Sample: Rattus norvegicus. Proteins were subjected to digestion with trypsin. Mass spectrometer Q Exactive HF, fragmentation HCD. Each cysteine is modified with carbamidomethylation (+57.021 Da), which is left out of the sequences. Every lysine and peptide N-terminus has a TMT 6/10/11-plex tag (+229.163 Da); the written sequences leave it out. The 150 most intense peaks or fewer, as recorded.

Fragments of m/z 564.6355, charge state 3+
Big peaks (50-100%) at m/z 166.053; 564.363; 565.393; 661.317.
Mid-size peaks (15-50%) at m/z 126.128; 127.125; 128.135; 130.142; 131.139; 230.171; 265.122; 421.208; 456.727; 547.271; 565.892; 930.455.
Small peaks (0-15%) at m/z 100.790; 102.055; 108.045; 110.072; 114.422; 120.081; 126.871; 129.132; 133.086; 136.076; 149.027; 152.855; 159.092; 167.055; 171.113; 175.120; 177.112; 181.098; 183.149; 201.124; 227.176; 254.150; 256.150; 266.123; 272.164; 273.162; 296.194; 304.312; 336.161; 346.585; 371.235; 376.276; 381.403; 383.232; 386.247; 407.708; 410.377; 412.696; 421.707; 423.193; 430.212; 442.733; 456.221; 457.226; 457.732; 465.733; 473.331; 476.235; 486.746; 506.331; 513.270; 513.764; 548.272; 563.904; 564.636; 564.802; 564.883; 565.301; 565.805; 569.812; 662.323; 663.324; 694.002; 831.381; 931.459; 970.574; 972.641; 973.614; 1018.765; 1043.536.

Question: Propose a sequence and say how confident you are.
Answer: DMANPTALLLSAVM(+15.99)
P(correct): 0.99

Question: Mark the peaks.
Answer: 102.055: y1-CH4SO; 126.128: reporter ion; 127.125: reporter ion; 128.135: reporter ion; 129.132: reporter ion; 130.142: reporter ion; 131.139: reporter ion; 166.053: y1; 167.055: y1 isotope; 201.124: y2-CH4SO; 230.171: whole tag; 265.122: y2; 266.123: y2 isotope; 336.161: y3; 423.193: y4; 476.235: b2; 547.271: b3; 548.272: b3 isotope; 564.636: p+++; 661.317: b4; 662.323: b4 isotope; 663.324: b4 2nd isotope; 930.455: b7; 931.459: b7 isotope; 1043.536: b8

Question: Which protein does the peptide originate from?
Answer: Isocitrate dehydrogenase [NAD] subunit alpha, mitochondrial (Idh3a, Q99NA5), residues 300 to 313.

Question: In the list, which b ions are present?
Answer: b2, b3, b4, b7 and b8.

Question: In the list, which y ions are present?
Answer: y1, y2, y3 and y4.